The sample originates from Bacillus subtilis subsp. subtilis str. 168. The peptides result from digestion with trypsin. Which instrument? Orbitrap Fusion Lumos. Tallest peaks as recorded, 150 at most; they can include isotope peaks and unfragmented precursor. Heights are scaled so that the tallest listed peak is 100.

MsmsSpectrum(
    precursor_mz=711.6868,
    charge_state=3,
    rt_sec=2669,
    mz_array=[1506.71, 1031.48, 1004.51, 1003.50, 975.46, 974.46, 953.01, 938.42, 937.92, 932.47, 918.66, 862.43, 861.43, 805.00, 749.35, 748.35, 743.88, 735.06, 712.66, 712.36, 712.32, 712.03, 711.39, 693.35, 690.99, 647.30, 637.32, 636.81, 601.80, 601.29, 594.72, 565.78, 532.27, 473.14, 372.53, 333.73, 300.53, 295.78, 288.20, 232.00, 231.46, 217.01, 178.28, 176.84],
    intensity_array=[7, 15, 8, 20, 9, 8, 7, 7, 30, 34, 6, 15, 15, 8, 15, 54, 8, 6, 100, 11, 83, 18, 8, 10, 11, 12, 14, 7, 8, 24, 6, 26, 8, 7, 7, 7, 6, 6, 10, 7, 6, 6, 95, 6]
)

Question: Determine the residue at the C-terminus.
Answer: The residue is arginine (R).

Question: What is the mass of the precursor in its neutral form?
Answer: Multiplying (m/z − 1.00728) by 3 gives a neutral mass of 2132.039 Da.

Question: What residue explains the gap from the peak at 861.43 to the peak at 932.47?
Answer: Taking the difference yields 71.04, in agreement with alanine (A), residue mass 71.04.

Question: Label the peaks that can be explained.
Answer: y2 (288.20), y4 (532.27), b10++ (565.78), b11++ (601.29), b11++ isotope (601.80), b12++ (636.81), y5 (647.30), b13++ (693.35), b14++ (743.88), y6 (748.35), y6 isotope (749.35), y7 (861.43), y7 isotope (862.43), y8 (932.47), b8 (974.46), b8 isotope (975.46), y9 (1003.50), y9 isotope (1004.51), b9 (1031.48)

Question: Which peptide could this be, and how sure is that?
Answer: KPEQEQAYGVAAITDEDLR (high)

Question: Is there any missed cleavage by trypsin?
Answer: None present.

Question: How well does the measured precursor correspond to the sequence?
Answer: Calculation gives m/z 711.6868, hence an error of 0.0 ppm.

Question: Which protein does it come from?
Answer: D-alanine aminotransferase (dat, O07597), residues 119 to 137.